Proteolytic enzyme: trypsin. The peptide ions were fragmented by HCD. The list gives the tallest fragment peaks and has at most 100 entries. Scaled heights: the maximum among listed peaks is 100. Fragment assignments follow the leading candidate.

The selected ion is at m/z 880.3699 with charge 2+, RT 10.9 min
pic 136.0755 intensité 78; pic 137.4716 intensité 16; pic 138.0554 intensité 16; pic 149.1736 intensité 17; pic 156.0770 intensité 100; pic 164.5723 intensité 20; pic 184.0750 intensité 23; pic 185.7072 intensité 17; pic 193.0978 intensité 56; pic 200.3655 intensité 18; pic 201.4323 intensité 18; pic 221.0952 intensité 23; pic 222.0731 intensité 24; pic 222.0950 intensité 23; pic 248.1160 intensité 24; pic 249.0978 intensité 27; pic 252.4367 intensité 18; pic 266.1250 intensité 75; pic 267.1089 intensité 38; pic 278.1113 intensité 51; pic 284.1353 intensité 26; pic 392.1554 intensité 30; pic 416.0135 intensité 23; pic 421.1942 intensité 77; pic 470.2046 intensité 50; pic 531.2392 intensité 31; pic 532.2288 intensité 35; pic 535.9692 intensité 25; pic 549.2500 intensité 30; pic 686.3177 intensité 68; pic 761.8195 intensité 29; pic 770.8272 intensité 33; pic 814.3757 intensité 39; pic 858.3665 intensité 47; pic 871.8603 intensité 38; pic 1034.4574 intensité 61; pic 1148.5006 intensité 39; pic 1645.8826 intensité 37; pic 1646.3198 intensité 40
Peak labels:
  156.0770 y1 +H
  284.1353 y2 +Q
  421.1942 y3 +H
  549.2500 y4 +Q
  686.3177 y5 +H
  814.3757 y6 +Q
  1034.4574 y8 +GY
  1148.5006 y9 +N
  221.0952 b2 +GY
  278.1113 b3 +G
  266.1250 y2-H2O
  267.1089 y2-NH3
  531.2392 y4-H2O
  532.2288 y4-NH3
  761.8195 y13-NH3++
  193.0978 a2
  871.8603 parent-NH3++
  392.1554 internal YNN
  136.0755 immonium Y
Best candidate: GYGGYNNGYQHQHQH (very high, 99%)
Modified residues: none; Chemical formula: C76H98N26O24; Precursor error: +0.3 ppm; Intensity explained: 64%; Observed mass: 1758.725 Da